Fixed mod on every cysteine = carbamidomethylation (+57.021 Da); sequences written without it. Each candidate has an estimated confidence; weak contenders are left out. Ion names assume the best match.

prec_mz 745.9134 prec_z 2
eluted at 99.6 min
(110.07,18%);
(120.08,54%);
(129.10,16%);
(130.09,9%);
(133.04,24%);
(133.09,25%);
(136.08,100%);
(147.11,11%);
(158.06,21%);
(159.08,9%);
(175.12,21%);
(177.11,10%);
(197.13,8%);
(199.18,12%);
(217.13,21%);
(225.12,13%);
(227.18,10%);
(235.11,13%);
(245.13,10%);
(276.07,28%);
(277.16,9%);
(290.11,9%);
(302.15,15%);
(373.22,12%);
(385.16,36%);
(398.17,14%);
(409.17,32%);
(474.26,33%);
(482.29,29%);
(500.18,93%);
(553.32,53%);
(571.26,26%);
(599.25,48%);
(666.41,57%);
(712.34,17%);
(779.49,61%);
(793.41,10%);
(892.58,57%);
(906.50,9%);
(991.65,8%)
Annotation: y1 +R 175.12, y4 +GHL 482.29, y5 +A 553.32, y6 +I 666.41, y7 +L 779.49, y8 +L 892.58, y9 +V 991.65, b2 +[Gln->pyro-Glu]-QL 225.12, b3 +C 385.16, b4 +D 500.18, b5 +V 599.25, b6 +L 712.34, a2 197.13, a5 571.26, internal LL-CO 199.18, internal LL 227.18, internal CD 276.07, imm(H) 110.07, imm(C(cam)) 133.04
Top candidate: [Gln->pyro-Glu]-QLCDVLLIAGHLR
Reliability: 99%
PTMs: cyclisation to pyroglutamate on the N-terminus
Error: +3.2 ppm
Observed mass: 1489.812 Da
Order not shown by the fragments: Q1-L2, G10-L12

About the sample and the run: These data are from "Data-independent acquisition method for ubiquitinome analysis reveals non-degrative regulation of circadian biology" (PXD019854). Sample organism: Homo sapiens. Sample conditions: strain: U2OS; material: cells; treatment: MG132 (proteasome inhibitor); dose: 10 µM; time: 4 h; medium: DMEM with 10% fetal bovine serum; extract: diGly (K-ε-GG) antibody enrichment; fraction: pool P1. Protease: trypsin. Fragment spectra were generated by HCD and measured on Q Exactive.